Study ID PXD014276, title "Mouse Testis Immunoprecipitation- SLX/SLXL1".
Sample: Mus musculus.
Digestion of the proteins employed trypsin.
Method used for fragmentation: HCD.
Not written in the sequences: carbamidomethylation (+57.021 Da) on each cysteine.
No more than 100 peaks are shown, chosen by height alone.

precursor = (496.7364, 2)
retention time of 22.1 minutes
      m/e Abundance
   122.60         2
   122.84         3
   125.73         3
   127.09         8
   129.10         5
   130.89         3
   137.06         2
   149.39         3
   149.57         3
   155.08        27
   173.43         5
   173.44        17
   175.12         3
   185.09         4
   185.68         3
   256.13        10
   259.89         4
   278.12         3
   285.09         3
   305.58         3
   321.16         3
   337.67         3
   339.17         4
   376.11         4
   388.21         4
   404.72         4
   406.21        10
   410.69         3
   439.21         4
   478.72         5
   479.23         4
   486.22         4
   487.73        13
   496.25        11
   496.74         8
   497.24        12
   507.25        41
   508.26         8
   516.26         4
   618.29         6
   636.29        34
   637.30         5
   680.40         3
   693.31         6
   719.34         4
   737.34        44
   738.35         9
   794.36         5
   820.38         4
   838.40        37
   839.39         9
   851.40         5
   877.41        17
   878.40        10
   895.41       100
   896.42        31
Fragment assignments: 175.12 y1; 406.21 y4; 507.25 y5; 636.29 y6; 737.34 y7; 838.40 y8; 895.41 y9; 155.08 b2; 256.13 b3; 486.22 b5; 618.29 y6-H2O; 719.34 y7-H2O; 820.38 y8-H2O; 410.69 y8-H2O^2; 877.41 y9-H2O; 339.17 b4-H2O; 127.09 a2; 487.73 p-H2O^2; 496.74 p^2; 508.26 y5 iso1; 637.30 y6 iso1; 738.35 y7 iso1; 896.42 y9 iso1
Proposed sequence: PGTTETSSGR - high
Modified residues: none
Calculated monoisotopic mass: 991.4571 Da
Mass error: +1.2 ppm
Intensity explained: 73%
Cleavages seen: 7 of 9
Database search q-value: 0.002
Source protein: Vinexin (Sorbs3, Q9R1Z8)
Observed mass: 991.458 Da